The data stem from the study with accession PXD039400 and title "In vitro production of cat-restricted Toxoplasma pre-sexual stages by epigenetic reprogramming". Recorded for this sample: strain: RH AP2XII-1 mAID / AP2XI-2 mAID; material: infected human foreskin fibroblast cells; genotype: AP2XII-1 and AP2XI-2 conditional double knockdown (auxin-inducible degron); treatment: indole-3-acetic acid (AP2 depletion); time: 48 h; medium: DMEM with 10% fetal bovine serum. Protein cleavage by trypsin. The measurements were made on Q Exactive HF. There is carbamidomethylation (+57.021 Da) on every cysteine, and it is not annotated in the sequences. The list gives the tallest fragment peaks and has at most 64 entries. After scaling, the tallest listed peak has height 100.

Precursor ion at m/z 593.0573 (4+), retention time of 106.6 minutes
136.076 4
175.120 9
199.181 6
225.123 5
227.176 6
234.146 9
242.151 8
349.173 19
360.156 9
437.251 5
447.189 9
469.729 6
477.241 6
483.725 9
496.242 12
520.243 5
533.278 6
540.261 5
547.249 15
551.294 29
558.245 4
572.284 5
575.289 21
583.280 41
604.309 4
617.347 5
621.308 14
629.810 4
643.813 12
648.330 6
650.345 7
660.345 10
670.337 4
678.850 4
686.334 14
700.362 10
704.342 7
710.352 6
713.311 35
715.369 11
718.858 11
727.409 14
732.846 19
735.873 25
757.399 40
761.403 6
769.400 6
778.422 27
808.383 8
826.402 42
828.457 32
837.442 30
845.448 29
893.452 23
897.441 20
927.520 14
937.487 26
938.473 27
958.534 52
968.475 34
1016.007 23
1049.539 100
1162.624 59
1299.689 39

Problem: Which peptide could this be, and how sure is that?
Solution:
1. LQPGVSSYTHHIGVDNLNVYR (firm, 99%)

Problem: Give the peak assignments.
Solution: 175.120 y1, 437.251 y3, 551.294 y4, 778.422 y6, 893.452 y7, 1049.539 y9, 1162.624 y10, 1299.689 y11, 650.345 y11^2+, 769.400 y13^2+, 1016.007 y18^2+, 242.151 b2, 225.123 b2-NH3, 136.076 imm. Y

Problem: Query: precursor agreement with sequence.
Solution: The calculated value is m/z 593.0554, and the resulting error is +3.2 ppm.